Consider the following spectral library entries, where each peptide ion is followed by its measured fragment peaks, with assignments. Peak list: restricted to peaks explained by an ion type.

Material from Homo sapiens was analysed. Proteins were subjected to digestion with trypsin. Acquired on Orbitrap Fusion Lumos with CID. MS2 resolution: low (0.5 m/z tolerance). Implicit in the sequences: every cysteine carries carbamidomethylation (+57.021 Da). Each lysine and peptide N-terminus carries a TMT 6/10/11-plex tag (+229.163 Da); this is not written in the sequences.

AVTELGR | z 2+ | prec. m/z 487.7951
158.03  11 <y1-NH3>, 175.08  17 <y1>, 215.14  8 <y2-NH3>, 273.24  8 <a1>, 301.30  15 <b1>, 328.19  7 <y3-NH3>, 345.20  75 <y3>, 372.21  6 <a2>,
400.26  12 <b2>, 456.15  4 <y4-H2O>, 478.79  47 <precursor-H2O 2+>, 501.34  11 <b3>, 575.34  9 <y5>, 612.29  8 <b4-H2O>, 630.32  100 <b4>, 631.24  10 <b4 M+1>,
674.28  18 <y6>, 743.43  25 <b5>, 800.43  30 <b6>, 801.36  3 <b6 M+1>
Posterior probability: 0.99

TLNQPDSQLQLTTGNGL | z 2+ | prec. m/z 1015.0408
443.20  8 <y5-H2O>, 444.30  11 <b2>, 461.13  21 <y5>, 545.33  17 <y6-NH3>, 558.31  18 <b3>, 562.24  38 <y6>, 657.39  7 <y7-H2O>, 658.40  21 <a4>,
675.33  20 <y7>, 686.40  64 <b4>, 803.47  20 <y8>, 898.42  24 <b6>, 916.44  14 <y9>, 985.59  16 <b7>, 1006.11  15 <precursor-H2O 2+>, 1113.54  28 <b8>,
1226.62  53 <b9>, 1227.55  13 <b9 M+1>, 1343.72  35 <y13>, 1354.72  80 <b10>, 1355.69  9 <b10 M+1>, 1467.86  100 <b11>, 1468.79  15 <b11 M+1>, 1568.85  57 <b12>,
1569.86  11 <b12 M+1>, 1669.93  17 <b13>, 1670.84  7 <b13 M+1>
Posterior probability: 0.99